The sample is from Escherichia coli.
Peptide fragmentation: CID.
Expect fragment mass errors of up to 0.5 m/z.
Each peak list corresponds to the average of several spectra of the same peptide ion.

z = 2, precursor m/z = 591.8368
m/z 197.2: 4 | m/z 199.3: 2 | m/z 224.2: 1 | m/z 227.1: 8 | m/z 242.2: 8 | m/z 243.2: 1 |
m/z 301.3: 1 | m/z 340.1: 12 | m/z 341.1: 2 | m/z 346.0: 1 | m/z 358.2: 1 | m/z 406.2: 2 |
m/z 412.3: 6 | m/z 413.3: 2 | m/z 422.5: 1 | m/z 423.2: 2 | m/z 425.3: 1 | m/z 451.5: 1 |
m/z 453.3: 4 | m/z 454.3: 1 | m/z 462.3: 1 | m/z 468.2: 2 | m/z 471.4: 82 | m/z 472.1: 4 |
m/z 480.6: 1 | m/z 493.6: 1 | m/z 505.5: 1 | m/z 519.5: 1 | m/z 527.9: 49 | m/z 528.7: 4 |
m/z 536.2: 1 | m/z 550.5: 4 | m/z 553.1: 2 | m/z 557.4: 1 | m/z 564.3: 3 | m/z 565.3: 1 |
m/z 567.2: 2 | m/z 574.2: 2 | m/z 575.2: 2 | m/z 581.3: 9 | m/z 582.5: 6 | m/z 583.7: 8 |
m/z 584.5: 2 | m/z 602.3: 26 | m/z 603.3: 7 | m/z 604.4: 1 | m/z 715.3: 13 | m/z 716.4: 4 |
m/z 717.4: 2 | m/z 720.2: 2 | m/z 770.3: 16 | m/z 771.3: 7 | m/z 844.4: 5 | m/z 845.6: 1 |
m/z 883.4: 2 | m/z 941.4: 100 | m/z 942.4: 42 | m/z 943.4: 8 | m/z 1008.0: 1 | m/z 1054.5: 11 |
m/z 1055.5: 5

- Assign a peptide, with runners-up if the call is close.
  KLPEIPVAC[+57.0215]R
Confidence: firm

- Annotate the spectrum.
  242.2 = b2, 340.1 = b6++, 406.2 = y3, 471.4 = y8++, 527.9 = y9++, 564.3 = b5-NH3, 565.3 = b5-NH3 13C, 581.3 = b5, 602.3 = y5, 603.3 = y5 13C, 715.3 = y6, 716.4 = y6 13C, 844.4 = y7, 845.6 = y7 13C, 941.4 = y8, 942.4 = y8 13C, 1054.5 = y9, 1055.5 = y9 13C

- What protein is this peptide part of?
  Methionine synthase (metH, P13009), residues 332 to 341.

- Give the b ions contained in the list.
  b2, b5 and b6.